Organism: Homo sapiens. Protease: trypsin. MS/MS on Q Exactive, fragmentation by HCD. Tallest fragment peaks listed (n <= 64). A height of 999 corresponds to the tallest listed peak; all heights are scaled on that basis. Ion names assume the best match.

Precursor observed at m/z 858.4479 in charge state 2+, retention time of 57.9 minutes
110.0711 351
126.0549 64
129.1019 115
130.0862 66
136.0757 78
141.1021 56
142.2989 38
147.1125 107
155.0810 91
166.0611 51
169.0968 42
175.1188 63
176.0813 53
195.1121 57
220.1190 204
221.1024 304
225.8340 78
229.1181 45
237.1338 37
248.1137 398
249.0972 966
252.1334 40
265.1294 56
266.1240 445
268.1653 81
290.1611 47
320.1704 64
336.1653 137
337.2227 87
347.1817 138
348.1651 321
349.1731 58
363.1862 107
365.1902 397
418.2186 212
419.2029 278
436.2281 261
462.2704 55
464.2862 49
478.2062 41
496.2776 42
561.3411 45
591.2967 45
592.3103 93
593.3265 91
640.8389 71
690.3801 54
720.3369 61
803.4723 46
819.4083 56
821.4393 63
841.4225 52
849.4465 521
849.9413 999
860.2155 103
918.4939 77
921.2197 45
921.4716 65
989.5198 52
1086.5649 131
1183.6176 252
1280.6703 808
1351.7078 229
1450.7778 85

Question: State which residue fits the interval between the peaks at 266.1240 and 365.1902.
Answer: Delta = 99.0662; match: valine (V) (residue mass 99.0684).

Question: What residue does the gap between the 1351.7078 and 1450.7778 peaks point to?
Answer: The spacing comes out at 99.0700. That corresponds to valine (V), residue mass 99.0684.

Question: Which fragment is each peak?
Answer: 110.0711 -> imm(H); 129.1019 -> y1-H2O; 130.0862 -> y1-NH3; 141.1021 -> internal-AP-CO; 147.1125 -> y1; 155.0810 -> internal-PG; 169.0968 -> internal-AP; 195.1121 -> internal-PP; 229.1181 -> internal-VE; 237.1338 -> internal-HV; 248.1137 -> b2-H2O; 249.0972 -> b2-NH3; 252.1334 -> internal-PPG; 266.1240 -> b2; 268.1653 -> internal-VAP; 347.1817 -> b3-H2O; 348.1651 -> b3-NH3; 363.1862 -> y3; 365.1902 -> b3; 418.2186 -> b4-H2O; 419.2029 -> b4-NH3; 436.2281 -> b4; 462.2704 -> internal-PPPGI; 464.2862 -> internal-PPGIV; 496.2776 -> internal-PGIVE; 561.3411 -> internal-PPPGIV; 591.2967 -> y5; 592.3103 -> y11++; 593.3265 -> internal-PPGIVE; 640.8389 -> y12++; 720.3369 -> y6; 819.4083 -> y7; 849.4465 -> parent-H2O++; 849.9413 -> parent-NH3++; 989.5198 -> y9; 1086.5649 -> y10; 1183.6176 -> y11; 1280.6703 -> y12; 1351.7078 -> y13; 1450.7778 -> y14

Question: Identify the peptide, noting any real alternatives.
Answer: QHVAPPPGIVEIDSEK 0.99

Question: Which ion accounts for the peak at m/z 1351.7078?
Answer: The ion y13 gives the peak at m/z 1351.7078; it corresponds to the last 13 residues (APPPGIVEIDSEK), charge 1+.

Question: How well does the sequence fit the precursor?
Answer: Theoretical m/z = 858.4518, thus error = -4.5 ppm.

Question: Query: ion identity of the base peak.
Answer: The signal at m/z 849.9413 corresponds to parent-NH3++, namely the whole peptide after loss of ammonia.

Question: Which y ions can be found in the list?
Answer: y1, y3, y5, y6, y7, y9, y10, y11, y12, y13 and y14.